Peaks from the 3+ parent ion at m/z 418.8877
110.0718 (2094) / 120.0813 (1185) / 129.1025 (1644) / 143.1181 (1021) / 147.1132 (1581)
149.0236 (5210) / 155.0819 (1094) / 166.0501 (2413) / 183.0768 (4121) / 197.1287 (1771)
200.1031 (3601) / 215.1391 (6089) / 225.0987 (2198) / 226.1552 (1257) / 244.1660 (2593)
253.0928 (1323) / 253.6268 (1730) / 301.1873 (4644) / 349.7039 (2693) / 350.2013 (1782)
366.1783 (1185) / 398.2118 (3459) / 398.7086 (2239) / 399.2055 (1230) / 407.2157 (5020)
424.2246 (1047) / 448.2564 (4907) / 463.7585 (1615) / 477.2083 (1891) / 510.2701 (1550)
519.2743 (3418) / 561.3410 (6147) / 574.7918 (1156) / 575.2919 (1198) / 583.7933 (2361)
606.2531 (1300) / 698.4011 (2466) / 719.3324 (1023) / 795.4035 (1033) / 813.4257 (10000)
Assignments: imm. H at 110.0718 | imm. F at 120.0813 | y1-H2O at 129.1025 | y1 at 147.1132 | internal-GP at 155.0819 | b2-NH3 at 183.0768 | b2 at 200.1031 | internal-N(deam)H-CO at 225.0987 | y2-H2O at 226.1552 | y2 at 244.1660 | internal-N(deam)H at 253.0928 | y3 at 301.1873 | y6(2+) at 349.7039 | internal-IN(deam)H at 366.1783 | y7(2+) at 407.2157 | b4-H2O at 424.2246 | y4 at 448.2564 | y8(2+) at 463.7585 | y9-H2O(2+) at 519.2743 | y5 at 561.3410 | y10-NH3(2+) at 583.7933 | y6 at 698.4011 | y7 at 813.4257
Assignment: AQEIN(deam)HLFGPK, 0.99
Mods: deamidation on N5 | Molecular formula: C57H87N15O17 | Theoretical neutral mass: 1253.6404 Da | Precursor error: +0.7 ppm | Protein: Aspartoacylase (ASPA, P45381) | Organism: Homo sapiens | Order not fixed by the main ion series: A1-Q2

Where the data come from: The sample was taken from Homo sapiens. Proteins were digested with trypsin. The experiment used HCD for fragmentation.